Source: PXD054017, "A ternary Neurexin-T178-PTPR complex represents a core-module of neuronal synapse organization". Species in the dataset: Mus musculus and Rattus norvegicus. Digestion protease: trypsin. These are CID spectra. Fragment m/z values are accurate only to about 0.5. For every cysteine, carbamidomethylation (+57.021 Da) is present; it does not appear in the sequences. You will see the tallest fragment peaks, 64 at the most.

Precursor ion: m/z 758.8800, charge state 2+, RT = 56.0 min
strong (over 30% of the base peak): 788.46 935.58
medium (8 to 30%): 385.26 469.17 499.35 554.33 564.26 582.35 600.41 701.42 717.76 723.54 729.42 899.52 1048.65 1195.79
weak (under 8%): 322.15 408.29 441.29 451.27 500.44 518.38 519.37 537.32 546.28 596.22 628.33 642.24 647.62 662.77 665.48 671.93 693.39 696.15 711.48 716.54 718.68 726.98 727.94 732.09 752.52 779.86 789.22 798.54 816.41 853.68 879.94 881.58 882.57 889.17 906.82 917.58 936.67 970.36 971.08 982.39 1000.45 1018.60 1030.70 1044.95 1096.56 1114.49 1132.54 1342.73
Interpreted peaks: 935.58 is y8; 788.46 is y7; 701.42 is y6; 600.41 is y5; 582.35 is b5; 385.26 is y3; 729.42 is b6; 1048.65 is y9; 499.35 is y4; 469.17 is b4; 554.33 is a5; 1195.79 is y10; 564.26 is b5-H2O; 899.52 is b8-H2O; 1114.49 is b10-H2O; 1132.54 is b10; 671.93 is y11 2+; 816.41 is b7; 1000.45 is b9-H2O; 936.67 is y8 13C; 441.29 is a4; 322.15 is b3; 1018.60 is b9; 451.27 is b4-H2O; 1030.70 is y9-H2O; 500.44 is y4 13C
Best candidate: SSM(ox)FIFSTTNPIR
How sure: 99%
Other candidates: nothing close
Elemental formula: C67H105N17O21S
Theoretical neutral mass: 1515.7392 Da
Precursor error: +4.1 ppm
Share of listed intensity explained: 68%
Cleavages seen: 9 of 12
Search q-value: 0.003
Neutral mass: 1515.745 Da